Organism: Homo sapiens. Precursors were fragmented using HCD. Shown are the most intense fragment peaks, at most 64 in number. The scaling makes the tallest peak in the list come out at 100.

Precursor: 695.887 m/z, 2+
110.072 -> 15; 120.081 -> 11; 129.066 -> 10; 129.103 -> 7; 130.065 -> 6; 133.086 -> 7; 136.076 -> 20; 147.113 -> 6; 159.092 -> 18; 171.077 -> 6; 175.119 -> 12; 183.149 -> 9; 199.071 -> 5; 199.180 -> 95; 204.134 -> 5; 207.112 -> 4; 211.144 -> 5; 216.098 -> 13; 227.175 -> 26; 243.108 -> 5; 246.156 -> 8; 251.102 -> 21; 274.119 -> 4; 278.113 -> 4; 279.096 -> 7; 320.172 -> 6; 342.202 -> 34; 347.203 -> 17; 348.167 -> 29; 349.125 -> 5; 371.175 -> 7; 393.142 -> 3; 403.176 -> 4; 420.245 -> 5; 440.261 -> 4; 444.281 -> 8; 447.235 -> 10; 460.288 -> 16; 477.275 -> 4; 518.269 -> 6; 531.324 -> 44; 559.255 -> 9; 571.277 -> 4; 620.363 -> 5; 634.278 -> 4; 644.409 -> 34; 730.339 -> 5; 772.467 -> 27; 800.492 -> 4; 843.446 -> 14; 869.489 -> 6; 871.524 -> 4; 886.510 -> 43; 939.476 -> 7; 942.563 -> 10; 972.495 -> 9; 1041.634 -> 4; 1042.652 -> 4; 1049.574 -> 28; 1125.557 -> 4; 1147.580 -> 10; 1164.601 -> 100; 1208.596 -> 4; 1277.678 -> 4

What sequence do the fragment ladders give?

Precursor record: m/z 695.887 | charge 2+ | neutral mass 1389.759 Da.

y ladder, read from the C-terminal end, beginning with water plus a proton (19.018):
y1 175.119: +156.101 = R
y2 246.156: +71.037 = A
y3 347.203: +101.047 = T
y4 460.288: +113.085 = L/I
y5 531.324: +71.036 = A
y6 644.409: +113.085 = L/I
y7 772.467: +128.058 = Q
y8 886.510: +114.043 = N
y9 1049.574: +163.064 = Y
y10 1164.601: +115.027 = D
y11 1277.678: +113.077 = L/I
Intact peptide (MH+) less the final y ion: 113.09 = L/I

b series (read from the N-terminus; start 1.007, a proton):
b2 227.175: +226.168 = maybe L/I + L/I
b3 342.202: +115.027 = D

The peptide assignment is LIDYNQLALTAR, for which the calculated mass is 1389.762 Da. The mass differences alone cannot distinguish L from I.

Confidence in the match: very high
Ions assigned: 1164.601: y10, 199.180: a2, 531.324: y5, 886.510: y8, 644.409: y6, 342.202: b3, 1049.574: y9, 772.467: y7, 227.175: b2, 251.102: int(DY-CO), 136.076: Imm-Y, 347.203: y3, 460.288: y4, 175.119: y1, 1147.580: y10-NH3, 246.156: y2, 279.096: int(DY), 869.489: y8-NH3, 243.108: int(NQ), 730.339: b6-NH3, 1277.678: y11, 278.113: int(YN), 393.142: int(DYN)